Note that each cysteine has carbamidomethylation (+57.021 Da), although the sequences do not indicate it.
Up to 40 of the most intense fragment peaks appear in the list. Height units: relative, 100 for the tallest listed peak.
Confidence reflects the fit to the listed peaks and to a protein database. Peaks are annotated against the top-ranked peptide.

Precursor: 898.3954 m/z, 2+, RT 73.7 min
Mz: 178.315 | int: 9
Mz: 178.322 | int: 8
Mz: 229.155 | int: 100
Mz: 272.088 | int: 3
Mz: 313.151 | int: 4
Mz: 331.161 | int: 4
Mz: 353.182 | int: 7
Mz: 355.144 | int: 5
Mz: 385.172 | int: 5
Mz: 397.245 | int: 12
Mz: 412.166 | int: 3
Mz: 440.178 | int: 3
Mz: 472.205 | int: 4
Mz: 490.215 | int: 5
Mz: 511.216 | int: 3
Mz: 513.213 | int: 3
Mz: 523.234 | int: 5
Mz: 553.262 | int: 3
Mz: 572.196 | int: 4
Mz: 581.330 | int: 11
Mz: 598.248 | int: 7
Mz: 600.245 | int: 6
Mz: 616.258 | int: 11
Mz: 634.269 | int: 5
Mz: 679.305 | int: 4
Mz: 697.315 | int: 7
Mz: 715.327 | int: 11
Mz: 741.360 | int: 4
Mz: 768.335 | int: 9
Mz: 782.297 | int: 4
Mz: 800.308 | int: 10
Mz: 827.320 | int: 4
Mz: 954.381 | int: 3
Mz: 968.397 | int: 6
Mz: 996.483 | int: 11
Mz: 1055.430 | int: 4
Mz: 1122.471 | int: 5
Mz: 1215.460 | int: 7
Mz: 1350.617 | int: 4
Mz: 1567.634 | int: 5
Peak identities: y2 (229.155), y4 (397.245), y6 (581.330), y7 (741.360), y10 (996.483), y13 (1350.617), b7 (800.308), b9 (968.397), b10 (1055.430), b11 (1215.460), b15 (1567.634), b7-H2O (782.297), PSPA internal (353.182), PPC internal (355.144), CGPP internal (412.166), PCPAS internal (513.213), PPCPA internal (523.234), PASCPS internal (600.245)
Interpretation: EVCGPPCPASCPSPAPL - 0.90
Error: +1.3 ppm
Backbone bonds with an ion: 7 of 16
Protein match: IgGFc-binding protein (FCGBP, Q9Y6R7)
Neutral mass: 1794.776 Da

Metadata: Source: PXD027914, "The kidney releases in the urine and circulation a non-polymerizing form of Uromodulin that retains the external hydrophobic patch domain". Species sampled: Homo sapiens. The sample: method: Orbitrap Fusion Lumos, chymotrypsin digest, EThcD. The protease used was chymotrypsin. Fragmented by HCD.